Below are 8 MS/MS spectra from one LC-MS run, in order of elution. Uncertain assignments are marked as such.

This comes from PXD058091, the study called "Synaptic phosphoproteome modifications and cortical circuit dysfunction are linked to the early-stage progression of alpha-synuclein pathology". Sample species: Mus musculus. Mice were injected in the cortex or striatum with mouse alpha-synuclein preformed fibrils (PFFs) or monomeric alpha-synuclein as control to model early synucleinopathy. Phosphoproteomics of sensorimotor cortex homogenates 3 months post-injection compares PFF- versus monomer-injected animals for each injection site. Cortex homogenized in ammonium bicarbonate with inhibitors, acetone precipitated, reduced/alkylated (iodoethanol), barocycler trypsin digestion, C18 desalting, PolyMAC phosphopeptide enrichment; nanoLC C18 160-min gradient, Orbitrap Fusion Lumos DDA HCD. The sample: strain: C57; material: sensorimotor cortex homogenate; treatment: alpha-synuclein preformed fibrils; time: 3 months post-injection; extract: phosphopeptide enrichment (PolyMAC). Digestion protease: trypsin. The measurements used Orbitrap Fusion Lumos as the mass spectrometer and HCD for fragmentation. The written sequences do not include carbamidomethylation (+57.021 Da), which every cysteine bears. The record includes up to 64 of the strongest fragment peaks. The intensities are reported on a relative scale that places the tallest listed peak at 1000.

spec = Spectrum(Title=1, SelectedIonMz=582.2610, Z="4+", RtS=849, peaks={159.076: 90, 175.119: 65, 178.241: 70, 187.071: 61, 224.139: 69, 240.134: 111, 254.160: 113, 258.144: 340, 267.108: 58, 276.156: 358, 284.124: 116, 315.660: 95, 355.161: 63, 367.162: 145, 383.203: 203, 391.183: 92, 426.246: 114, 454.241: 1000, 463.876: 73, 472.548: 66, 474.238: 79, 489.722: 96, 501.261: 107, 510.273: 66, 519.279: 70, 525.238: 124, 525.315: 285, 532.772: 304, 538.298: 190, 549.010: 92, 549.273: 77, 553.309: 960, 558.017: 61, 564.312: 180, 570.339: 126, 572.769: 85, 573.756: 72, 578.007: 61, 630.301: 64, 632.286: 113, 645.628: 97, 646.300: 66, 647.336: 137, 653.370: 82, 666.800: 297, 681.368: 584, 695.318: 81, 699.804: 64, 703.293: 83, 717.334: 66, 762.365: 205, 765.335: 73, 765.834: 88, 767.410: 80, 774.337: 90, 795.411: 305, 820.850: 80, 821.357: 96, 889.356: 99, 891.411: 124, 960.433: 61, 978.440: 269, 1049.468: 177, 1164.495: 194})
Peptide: RPEAVQNTS(+79.97)VDASEDQKDEK
Probability correct: 90%
Alternative assignments: RPEAVQNT(+79.97)SVDASEDQKDEK, probability 5%
The fragments leave the site open.
Modified residues: phosphorylation on S9 | Order not shown by the fragments: R1-P2, T8-S9, E19-K20
Identified fragments (top candidate): 276.156 -> y2+ | 391.183 -> y3+ | 519.279 -> y4+ | 647.336 -> y5+ | 762.365 -> y6+ | 891.411 -> y7+ | 978.440 -> y8+ | 489.722 -> y8++ | 1049.468 -> y9+ | 525.238 -> y9++ | 1164.495 -> y10+ | 632.286 -> y11++ | 254.160 -> b2+ | 383.203 -> b3+ | 454.241 -> b4+ | 553.309 -> b5+ | 681.368 -> b6+ | 795.411 -> b7+ | 258.144 -> y2-H2O+ | 501.261 -> y4-H2O+ | 630.301 -> y5-NH3+ | 315.660 -> y5-NH3++ | 960.433 -> y8-H2O+ | 573.756 -> y10-H2O++ | 666.800 -> y12-H3PO4++ | 532.772 -> b10-H3PO4++ | 572.769 -> b10-H2O++ | 426.246 -> a4+ | 525.315 -> a5+ | 653.370 -> a6+ | 767.410 -> a7+ | 578.007 -> parent-NH3++++ | 159.076 -> int AS | 187.071 -> int DA

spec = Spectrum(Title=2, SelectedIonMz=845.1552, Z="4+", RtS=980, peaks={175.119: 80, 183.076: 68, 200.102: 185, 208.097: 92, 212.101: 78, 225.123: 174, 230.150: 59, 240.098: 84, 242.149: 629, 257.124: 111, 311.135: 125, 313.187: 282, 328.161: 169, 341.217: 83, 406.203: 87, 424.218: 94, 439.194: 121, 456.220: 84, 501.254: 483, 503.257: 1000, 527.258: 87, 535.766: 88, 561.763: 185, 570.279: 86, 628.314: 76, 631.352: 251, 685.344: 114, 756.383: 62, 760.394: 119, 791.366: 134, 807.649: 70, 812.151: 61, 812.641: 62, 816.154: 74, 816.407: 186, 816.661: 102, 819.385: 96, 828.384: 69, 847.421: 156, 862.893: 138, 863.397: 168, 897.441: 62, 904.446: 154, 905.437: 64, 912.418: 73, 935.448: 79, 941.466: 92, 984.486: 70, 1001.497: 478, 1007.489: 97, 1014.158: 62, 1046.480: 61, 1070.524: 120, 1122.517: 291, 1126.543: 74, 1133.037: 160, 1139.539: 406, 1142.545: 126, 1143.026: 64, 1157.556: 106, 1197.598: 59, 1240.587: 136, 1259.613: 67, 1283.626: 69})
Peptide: IQAQQQATKPSKEVSGPNETSS(+79.97)PGSEKPSGSR
Probability correct: 90%
Modified residues: phosphorylation on S22 | Order not shown by the fragments: I1-Q2, Q4-S22, S29-S31
Identified fragments: 175.119 -> y1+ | 406.203 -> y4+ | 503.257 -> y5+ | 631.352 -> y6+ | 760.394 -> y7+ | 847.421 -> y8+ | 424.218 -> y8++ | 904.446 -> y9+ | 1001.497 -> y10+ | 501.254 -> y10++ | 242.149 -> b2+ | 313.187 -> b3+ | 1070.524 -> y11-H3PO4+ | 535.766 -> y11-H3PO4++ | 1157.556 -> y12-H3PO4+ | 828.384 -> y17-H3PO4++ | 225.123 -> b2-NH3+ | 1126.543 -> parent+++ | 200.102 -> int QA | 212.101 -> int PN | 230.150 -> int TK | 257.124 -> int QQ | 328.161 -> int QAQ | 456.220 -> int QAQQ

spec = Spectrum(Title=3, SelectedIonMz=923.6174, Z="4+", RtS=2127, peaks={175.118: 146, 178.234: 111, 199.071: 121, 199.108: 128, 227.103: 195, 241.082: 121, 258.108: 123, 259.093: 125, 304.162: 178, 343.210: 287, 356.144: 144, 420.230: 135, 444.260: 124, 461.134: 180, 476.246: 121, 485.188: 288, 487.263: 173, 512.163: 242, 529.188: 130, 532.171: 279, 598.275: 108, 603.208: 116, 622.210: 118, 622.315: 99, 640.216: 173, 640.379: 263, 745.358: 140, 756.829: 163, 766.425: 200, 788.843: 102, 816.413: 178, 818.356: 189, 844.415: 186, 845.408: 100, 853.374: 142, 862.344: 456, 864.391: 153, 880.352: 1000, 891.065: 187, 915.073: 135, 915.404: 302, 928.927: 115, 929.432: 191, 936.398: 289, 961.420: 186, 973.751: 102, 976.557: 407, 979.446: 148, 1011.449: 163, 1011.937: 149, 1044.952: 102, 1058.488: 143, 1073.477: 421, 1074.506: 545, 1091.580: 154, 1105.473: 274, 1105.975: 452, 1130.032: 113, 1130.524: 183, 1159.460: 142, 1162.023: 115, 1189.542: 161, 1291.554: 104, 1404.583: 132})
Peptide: ES(+79.97)ESDQEPEEEIGMTSEKNPQDEQERM(+15.99)EER
Probability correct: 50%
Alternative assignments: ESES(+79.97)DQEPEEEIGMTSEKNPQDEQERM(+15.99)EER, probability 35%
The fragments leave the site open.
Identified fragments (top candidate): 175.118 -> y1+ | 304.162 -> y2+ | 788.843 -> y12++ | 1011.449 -> y16++ | 1105.473 -> y18++ | 1162.023 -> y19++ | 936.398 -> y23+++ | 1058.488 -> y8-CH4SO+ | 979.446 -> y16-CH4SO++ | 1073.477 -> y18-CH4SO++ | 199.071 -> b2-H3PO4+ | 1105.975 -> y18++ isotope

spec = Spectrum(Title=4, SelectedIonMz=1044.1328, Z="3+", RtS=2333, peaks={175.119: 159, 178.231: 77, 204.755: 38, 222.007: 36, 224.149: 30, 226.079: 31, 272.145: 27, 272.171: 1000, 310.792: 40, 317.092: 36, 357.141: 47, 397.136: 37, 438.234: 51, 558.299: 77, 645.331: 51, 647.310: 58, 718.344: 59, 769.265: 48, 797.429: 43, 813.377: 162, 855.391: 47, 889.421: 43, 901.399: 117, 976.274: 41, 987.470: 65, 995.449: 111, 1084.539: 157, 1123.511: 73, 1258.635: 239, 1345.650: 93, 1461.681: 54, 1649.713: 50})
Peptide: AAKPCPTEAS(+79.97)PPAASPSGDSSPPATAPYDPR
Probability correct: 30%
Alternative assignments: AAKPCPTEASPPAASPSGDSS(+79.97)PPATAPYDPR, probability 25%; AAKPCPTEASPPAAS(+79.97)PSGDSSPPATAPYDPR, probability 20%; AAKPCPTEASPPAASPSGDS(+79.97)SPPATAPYDPR, probability 5%
The fragments leave the site open.
Identified fragments (top candidate): 175.119 -> y1+ | 272.171 -> y2+ | 647.310 -> y5+ | 718.344 -> y6+ | 987.470 -> y9+ | 1084.539 -> y10+ | 855.391 -> b8+ | 995.449 -> b10-H3PO4+ | 438.234 -> int PPATA

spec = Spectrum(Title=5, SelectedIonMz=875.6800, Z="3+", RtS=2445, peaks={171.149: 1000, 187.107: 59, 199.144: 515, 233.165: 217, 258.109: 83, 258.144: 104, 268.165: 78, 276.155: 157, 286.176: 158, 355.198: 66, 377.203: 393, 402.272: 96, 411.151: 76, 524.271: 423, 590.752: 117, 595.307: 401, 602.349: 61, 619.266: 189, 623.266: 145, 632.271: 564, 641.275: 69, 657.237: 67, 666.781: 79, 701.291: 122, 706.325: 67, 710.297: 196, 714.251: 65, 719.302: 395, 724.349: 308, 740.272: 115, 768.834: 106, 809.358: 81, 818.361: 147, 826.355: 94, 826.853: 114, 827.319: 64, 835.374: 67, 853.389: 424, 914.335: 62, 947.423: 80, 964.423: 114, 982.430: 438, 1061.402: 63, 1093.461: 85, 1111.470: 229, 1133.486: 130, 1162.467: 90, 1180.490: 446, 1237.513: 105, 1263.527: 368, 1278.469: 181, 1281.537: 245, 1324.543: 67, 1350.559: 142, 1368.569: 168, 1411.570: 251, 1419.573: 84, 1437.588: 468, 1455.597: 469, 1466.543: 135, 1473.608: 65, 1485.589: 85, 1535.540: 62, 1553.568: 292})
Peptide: FIDKDQQPS(+79.97)GS(+79.97)EGEDDDAEAALK
Probability correct: 60%
Identified fragments: 402.272 -> y4+ | 602.349 -> y6+ | 947.423 -> y9+ | 1133.486 -> y11+ | 623.266 -> y12-NH3++ | 233.165 -> a2+

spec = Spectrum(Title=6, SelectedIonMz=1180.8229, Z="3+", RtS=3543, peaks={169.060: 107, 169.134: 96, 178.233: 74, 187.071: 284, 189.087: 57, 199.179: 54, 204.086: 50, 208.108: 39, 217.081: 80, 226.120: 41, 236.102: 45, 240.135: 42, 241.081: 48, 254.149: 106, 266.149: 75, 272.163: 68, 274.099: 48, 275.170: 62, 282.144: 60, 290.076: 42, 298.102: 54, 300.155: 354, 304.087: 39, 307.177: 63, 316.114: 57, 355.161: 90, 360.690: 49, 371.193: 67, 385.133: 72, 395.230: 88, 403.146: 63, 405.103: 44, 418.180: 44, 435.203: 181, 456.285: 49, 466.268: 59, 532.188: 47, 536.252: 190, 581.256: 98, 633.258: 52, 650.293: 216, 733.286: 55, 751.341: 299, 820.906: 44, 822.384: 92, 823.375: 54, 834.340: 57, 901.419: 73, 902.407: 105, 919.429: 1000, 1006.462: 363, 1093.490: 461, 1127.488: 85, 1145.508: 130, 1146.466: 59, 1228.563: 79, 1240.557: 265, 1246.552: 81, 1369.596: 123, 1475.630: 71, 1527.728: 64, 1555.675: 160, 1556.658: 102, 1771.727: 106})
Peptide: EGILADCEKETCS(+79.97)PVSEGEEFSSPATNTCGAK
Probability correct: 90%
Modified residues: phosphorylation on S13 | Order not shown by the fragments: E1-G2, L4-E10, C12-V15, S16-E17, G18-E19, G30-K32
Identified fragments: 275.170 -> y3+ | 435.203 -> y4+ | 536.252 -> y5+ | 650.293 -> y6+ | 751.341 -> y7+ | 822.384 -> y8+ | 919.429 -> y9+ | 1006.462 -> y10+ | 1093.490 -> y11+ | 1240.557 -> y12+ | 1369.596 -> y13+ | 1555.675 -> y15+ | 1771.727 -> y17+ | 187.071 -> b2+ | 300.155 -> b3+ | 1145.508 -> b10+ | 1246.552 -> b11+ | 418.180 -> y4-NH3+ | 633.258 -> y6-NH3+ | 901.419 -> y9-H2O+ | 902.407 -> y9-NH3+ | 834.340 -> y16-NH3++ | 169.060 -> b2-H2O+ | 282.144 -> b3-H2O+ | 395.230 -> b4-H2O+ | 466.268 -> b5-H2O+ | 1127.488 -> b10-H2O+ | 1228.563 -> b11-H2O+ | 1475.630 -> b13-H3PO4+ | 272.163 -> a3+ | 189.087 -> int SE-CO | 217.081 -> int SE | 298.102 -> int EGE-H2O | 316.114 -> int EGE | 403.146 -> int SEGE

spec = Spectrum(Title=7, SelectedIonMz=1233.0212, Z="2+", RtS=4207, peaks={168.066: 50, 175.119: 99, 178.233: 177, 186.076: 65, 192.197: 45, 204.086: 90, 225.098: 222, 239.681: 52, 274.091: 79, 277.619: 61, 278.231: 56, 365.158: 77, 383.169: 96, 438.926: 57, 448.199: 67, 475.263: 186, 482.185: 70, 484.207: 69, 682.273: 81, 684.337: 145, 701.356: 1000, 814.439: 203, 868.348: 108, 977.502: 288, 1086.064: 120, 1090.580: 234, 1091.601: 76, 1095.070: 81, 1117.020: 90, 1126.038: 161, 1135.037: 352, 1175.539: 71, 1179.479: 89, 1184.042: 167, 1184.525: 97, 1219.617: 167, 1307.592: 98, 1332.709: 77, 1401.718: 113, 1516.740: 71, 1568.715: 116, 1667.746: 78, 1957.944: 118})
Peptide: HSSATES(+79.97)ADS(+79.97)IEIYIPEAQTR
Probability correct: 90%
Alternative assignments: HSSAT(+79.97)ESADS(+79.97)IEIYIPEAQTR, probability 5%
The fragments leave the site open.
Modified residues: phosphorylation on S7 and phosphorylation on S10 | Order not shown by the fragments: H1-S2, S3-A4, E6-S10, P16-E17, A18-T20
Identified fragments (top candidate): 175.119 -> y1+ | 475.263 -> y4+ | 701.356 -> y6+ | 814.439 -> y7+ | 977.502 -> y8+ | 1090.580 -> y9+ | 1219.617 -> y10+ | 1332.709 -> y11+ | 225.098 -> b2+ | 383.169 -> b4+ | 484.207 -> b5+ | 684.337 -> y6-NH3+ | 1401.718 -> y12-H3PO4+ | 1667.746 -> y14-H2O+ | 365.158 -> b4-H2O+ | 682.273 -> b7-H3PO4+ | 868.348 -> b9-H3PO4+

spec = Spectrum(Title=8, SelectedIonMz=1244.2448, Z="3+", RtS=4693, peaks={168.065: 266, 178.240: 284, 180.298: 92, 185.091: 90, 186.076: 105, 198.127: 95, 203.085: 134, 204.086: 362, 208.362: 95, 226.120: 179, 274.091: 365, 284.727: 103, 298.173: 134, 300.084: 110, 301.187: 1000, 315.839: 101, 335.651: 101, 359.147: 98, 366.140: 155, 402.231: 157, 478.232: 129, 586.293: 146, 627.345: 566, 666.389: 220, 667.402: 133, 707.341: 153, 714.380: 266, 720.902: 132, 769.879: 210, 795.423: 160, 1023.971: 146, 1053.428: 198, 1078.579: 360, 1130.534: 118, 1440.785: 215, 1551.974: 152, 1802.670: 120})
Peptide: AMVADNSVGDIES(+79.97)PVTPSTPGSPPVS(+79.97)PGPLSPGATPGK
Probability correct: 20%
Alternative assignments: AMVADNS(+79.97)VGDIESPVTPSTPGSPPVS(+79.97)PGPLSPGATPGK, probability 15%; AMVADNSVGDIESPVT(+79.97)PSTPGSPPVS(+79.97)PGPLSPGATPGK, probability 10%; AMVADNSVGDIESPVTPST(+79.97)PGSPPVS(+79.97)PGPLSPGATPGK, probability 5%
The fragments leave the site open.
Identified fragments (top candidate): 301.187 -> y3+ | 402.231 -> y4+ | 627.345 -> y7+ | 714.380 -> y8+ | 1078.579 -> y12+ | 769.879 -> y16++ | 203.085 -> b2+ | 1440.785 -> y16-H3PO4+ | 720.902 -> y16-H3PO4++ | 185.091 -> int PS | 226.120 -> int PGA | 298.173 -> int PVT